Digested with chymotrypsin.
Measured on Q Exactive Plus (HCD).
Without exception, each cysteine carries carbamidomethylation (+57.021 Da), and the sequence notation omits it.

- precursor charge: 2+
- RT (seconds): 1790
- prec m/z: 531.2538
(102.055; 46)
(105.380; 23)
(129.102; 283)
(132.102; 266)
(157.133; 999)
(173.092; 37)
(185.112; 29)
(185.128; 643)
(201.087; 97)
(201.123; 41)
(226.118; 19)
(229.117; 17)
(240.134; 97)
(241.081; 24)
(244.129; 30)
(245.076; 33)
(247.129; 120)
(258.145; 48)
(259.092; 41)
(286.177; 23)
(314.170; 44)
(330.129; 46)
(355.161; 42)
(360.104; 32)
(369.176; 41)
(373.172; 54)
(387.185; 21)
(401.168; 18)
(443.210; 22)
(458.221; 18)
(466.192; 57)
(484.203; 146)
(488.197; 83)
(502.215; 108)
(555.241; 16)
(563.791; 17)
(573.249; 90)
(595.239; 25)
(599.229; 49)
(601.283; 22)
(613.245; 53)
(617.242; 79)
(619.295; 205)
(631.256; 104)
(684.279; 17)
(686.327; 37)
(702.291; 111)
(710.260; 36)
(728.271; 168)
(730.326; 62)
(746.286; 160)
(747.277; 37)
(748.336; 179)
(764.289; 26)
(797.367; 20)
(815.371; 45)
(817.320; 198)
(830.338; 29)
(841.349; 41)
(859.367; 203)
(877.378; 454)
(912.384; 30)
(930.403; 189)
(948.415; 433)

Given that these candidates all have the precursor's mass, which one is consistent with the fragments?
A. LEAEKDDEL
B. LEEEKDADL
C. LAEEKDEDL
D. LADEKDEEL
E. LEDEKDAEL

C, LAEEKDEDL. Count of matched b and y ions: 8 for A, 5 for B, 12 for C, 5 for D and 4 for E.

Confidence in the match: 99%
Fragment assignments:
E immonium	102.055
y1	132.102
a2	157.133
internal-AE-CO	173.092
b2	185.128
internal-AE	201.087
y2-H2O	229.117
internal-EK-H2O	240.134
internal-EE-H2O	241.081
internal-KD	244.129
internal-DE	245.076
y2	247.129
internal-EK	258.145
internal-EE	259.092
a3	286.177
b3	314.170
internal-AEE	330.129
internal-EKD-H2O	355.161
internal-DED	360.104
internal-EEK-H2O	369.176
internal-EKD	373.172
internal-EEK	387.185
b4	443.210
internal-AEEK	458.221
internal-KDED	488.197
internal-EEKD	502.215
y5-H2O	601.283
y5	619.295
b6	686.327
y6-H2O	730.326
y6	748.336
b7-H2O	797.367
b7	815.371
y7-H2O	859.367
y7	877.378
b8-H2O	912.384
b8	930.403
y8	948.415